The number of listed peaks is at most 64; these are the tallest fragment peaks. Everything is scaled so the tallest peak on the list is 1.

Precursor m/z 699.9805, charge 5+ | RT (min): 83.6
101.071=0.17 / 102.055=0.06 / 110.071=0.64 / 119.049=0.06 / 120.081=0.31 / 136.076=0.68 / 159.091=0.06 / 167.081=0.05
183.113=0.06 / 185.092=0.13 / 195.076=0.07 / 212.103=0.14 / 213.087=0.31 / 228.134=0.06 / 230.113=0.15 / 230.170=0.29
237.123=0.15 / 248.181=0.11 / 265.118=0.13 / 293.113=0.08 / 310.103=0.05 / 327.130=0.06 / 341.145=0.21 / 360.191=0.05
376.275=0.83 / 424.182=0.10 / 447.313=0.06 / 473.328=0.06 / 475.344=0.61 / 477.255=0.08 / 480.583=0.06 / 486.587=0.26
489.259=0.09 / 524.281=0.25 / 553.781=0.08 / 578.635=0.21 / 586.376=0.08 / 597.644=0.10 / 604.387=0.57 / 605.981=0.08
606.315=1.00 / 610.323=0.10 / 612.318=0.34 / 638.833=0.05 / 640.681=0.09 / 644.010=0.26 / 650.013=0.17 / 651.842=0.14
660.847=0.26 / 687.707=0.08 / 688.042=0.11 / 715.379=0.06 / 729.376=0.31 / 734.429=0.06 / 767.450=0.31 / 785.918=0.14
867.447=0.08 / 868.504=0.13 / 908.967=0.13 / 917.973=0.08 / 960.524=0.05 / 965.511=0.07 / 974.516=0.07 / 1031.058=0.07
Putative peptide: (tmt)-C(cam)K(tmt)DDELTHLYTLILNPDQTYEVK(tmt)
How sure: confident
Other contenders: n/a
Modified residues: a TMT 6/10/11-plex tag on the N-terminus, carbamidomethylation on C1, a TMT 6/10/11-plex tag on K2 and a TMT 6/10/11-plex tag on K23
Error: +2.4 ppm
Share of listed intensity explained: 75%
Bond coverage: 15 of 22
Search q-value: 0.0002
From protein: Calreticulin (calr3b, A0A669EL89)
Location: 173-195
Order taken from the database: C1-D4, L14-Q18
Fragment matches: 376.275 is y1, 136.076 is Imm-Y, 110.071 is Imm-H, 475.344 is y2, 604.387 is y3, 612.318 is b11³⁺, 213.087 is int. PD, 729.376 is b8²⁺, 767.450 is y4, 230.170 is cleaved tag, 660.847 is b7²⁺, 486.587 is b8³⁺, 524.281 is b9³⁺, 578.635 is b10³⁺, 341.145 is int. PDQ, 650.013 is b12³⁺, 101.071 is Imm-Q, 230.113 is int. QT, 237.123 is int. YT-CO, 651.842 is b7-H2O²⁺, 212.103 is int. NP, 785.918 is b9²⁺, 868.504 is y5, 265.118 is int. YT, 185.092 is int. PD-CO, 908.967 is b11-H2O²⁺, 688.042 is b13³⁺ M+1, 610.323 is b6²⁺, 489.259 is b4²⁺, 293.113 is int. YE, 867.447 is b10²⁺, 553.781 is b5²⁺, 586.376 is y3-H2O, 687.707 is b13³⁺, 917.973 is b11²⁺, 1031.058 is b13²⁺, 974.516 is b12²⁺, 965.511 is b12-H2O²⁺, 327.130 is int. NPD, 102.055 is Imm-E, 228.134 is int. LN

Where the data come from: The sample was prepared from Oreochromis niloticus niloticus. Sample details: fraction: 10. Protease used: trypsin. Instrument = Q Exactive; fragmentation = HCD.